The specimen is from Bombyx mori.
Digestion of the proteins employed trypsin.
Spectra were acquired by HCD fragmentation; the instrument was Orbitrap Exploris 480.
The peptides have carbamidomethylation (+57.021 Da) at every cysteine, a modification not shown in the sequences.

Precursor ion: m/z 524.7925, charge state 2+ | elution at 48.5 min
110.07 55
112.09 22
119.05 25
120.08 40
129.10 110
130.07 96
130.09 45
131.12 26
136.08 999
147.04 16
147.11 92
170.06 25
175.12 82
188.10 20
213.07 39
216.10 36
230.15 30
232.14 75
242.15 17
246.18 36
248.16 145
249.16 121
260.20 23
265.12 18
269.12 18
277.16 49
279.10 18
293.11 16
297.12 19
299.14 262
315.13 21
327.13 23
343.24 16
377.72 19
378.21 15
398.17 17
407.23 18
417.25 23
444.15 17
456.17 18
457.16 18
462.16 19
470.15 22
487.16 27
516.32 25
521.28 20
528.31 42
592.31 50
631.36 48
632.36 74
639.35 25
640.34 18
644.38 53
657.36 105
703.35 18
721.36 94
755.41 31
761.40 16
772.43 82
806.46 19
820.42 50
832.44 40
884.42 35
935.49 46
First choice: IYQQVIER
How sure: 99%
Mods: none | Elemental formula: C47H77N13O14 | Calculated mass: 1047.5713 Da | Precursor error: -0.8 ppm | Bond coverage: 6 of 7 | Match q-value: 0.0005 | Source protein: CTP synthase (A0A8R2AQ38) | Residues: 96-103 | Order not fixed by the main ion series: I6-E7
Annotated peaks:
- 175.12: y1
- 417.25: y3
- 516.32: y4
- 644.38: y5
- 772.43: y6
- 935.49: y7
- 277.16: b2
- 755.41: y6-17
- 377.72: y6-18^2
- 378.21: y6-17^2
- 249.16: a2
- 112.09: R-17 immonium
- 136.08: Y immonium
Looks chimeric with: YYEANM[Oxidation]IK (2+), giving y1 147.11, y2 260.20, b2 327.13, y3 407.23, y4 521.28, y5 592.31, y6 721.36, y7 884.42